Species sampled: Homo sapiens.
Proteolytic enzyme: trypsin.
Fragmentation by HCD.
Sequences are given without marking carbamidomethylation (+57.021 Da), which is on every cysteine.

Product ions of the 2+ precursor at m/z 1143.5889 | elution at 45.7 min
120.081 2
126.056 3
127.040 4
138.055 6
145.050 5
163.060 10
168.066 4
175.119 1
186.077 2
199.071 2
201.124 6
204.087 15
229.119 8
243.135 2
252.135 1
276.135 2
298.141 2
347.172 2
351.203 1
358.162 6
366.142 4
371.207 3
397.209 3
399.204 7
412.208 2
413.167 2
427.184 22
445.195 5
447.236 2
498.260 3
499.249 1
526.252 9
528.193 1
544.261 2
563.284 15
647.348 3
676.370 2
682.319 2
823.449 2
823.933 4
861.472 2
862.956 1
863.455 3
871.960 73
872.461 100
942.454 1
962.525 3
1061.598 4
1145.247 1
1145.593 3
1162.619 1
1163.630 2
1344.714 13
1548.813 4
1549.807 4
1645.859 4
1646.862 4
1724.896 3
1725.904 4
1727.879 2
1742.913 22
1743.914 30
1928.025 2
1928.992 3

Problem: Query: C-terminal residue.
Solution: R (arginine).

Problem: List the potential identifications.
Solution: DLESVPPGFPAN[Deamidated]VTTLSLSANR
Estimated probability: 99%

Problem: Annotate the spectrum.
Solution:
y17^2 iso1: 872.461
y17^2: 871.960
y17 iso1: 1743.914
y17: 1742.913
b4-H2O: 427.184
y13: 1344.714
b5-H2O: 526.252
b2: 229.119
PPGF internal: 399.204
a2: 201.124
b3: 358.162
b4: 445.195
y16 iso1: 1646.862
y10: 1061.598
y15 iso1: 1549.807
y16: 1645.859
y15: 1548.813
y17-H2O iso1: 1725.904
y6: 647.348
y9: 962.525
y17-H2O: 1724.896
LE internal: 243.135
imm. F: 120.081
y4: 447.236
b5: 544.261
VPPG internal: 351.203
y17-H2O^2: 862.956
PPG internal: 252.135
b9: 942.454
y1: 175.119